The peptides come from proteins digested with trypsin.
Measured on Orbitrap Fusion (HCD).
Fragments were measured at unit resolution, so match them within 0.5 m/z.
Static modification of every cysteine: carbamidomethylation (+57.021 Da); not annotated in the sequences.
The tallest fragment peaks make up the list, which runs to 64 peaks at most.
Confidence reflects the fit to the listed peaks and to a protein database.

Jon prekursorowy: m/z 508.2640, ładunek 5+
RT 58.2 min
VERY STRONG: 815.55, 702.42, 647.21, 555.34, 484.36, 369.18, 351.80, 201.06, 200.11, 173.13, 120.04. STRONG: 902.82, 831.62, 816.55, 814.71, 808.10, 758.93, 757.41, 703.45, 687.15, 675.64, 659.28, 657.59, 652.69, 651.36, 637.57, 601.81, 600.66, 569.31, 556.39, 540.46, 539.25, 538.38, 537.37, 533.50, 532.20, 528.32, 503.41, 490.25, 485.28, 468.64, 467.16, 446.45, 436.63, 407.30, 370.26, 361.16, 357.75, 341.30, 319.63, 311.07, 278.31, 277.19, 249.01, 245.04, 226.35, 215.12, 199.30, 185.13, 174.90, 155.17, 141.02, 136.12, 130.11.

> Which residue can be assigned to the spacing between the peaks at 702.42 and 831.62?
Observed difference: 129.20. Matching residue: glutamate (E). Residue mass: 129.04.

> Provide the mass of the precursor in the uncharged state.
In daltons, 2536.284, from (m/z − 1.00728) × 5.

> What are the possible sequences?
NLKWQNIKPQVDEIEFADGHR
Certainty: 99%

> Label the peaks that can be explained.
369.18  y3
120.04  Imm-F
484.36  y4
200.11  a2
702.42  y6
555.34  y5
675.64  b11++
831.62  y7
537.37  y9++ or y5-H2O
370.26  y3 isotope
532.20  b13+++

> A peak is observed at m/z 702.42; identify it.
You are looking at y6 at m/z 702.42, which corresponds to the last 6 residues (FADGHR), charge 1+.

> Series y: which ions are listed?
y3, y4, y5, y6 and y7.